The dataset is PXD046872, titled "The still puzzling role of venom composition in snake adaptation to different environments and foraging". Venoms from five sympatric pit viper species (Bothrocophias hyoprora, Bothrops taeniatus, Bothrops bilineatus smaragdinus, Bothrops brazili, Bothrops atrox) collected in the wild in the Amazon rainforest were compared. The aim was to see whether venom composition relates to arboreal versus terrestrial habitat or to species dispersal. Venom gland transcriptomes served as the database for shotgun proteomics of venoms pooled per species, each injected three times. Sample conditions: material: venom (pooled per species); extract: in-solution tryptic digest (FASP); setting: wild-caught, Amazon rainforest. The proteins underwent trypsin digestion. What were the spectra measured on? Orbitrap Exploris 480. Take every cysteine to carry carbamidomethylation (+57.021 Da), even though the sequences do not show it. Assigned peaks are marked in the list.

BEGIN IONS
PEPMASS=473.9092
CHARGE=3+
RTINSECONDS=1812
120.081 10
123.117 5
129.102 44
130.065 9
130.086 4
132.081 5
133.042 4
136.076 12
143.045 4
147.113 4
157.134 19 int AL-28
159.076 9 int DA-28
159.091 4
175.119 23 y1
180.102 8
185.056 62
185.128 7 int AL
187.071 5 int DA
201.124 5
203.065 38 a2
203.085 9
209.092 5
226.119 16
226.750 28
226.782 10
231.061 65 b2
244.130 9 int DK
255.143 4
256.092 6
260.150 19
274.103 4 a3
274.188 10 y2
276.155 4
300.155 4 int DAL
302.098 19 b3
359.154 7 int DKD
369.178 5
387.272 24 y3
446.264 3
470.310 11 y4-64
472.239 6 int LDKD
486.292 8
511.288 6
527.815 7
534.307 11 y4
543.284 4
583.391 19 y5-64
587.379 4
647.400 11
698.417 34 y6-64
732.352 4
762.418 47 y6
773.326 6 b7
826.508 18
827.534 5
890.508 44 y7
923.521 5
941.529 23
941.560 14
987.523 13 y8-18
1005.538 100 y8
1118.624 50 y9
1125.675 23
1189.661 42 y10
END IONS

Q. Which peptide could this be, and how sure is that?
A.
  DDALDKDLM[+15.9949]LVR [0.99]

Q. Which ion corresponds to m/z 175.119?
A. The ion observed at m/z 175.119 is y1. It represents the last residue (R), charge 1+.

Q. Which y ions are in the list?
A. y1, y2, y3, y4, y6, y7, y8, y9 and y10.

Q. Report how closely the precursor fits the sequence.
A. The deviation from the calculated m/z of 473.9098 is -1.2 ppm.

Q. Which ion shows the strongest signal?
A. The annotation at m/z 1005.538 is y8, which stands for the last 8 residues (DKDLMLVR), charge 1+.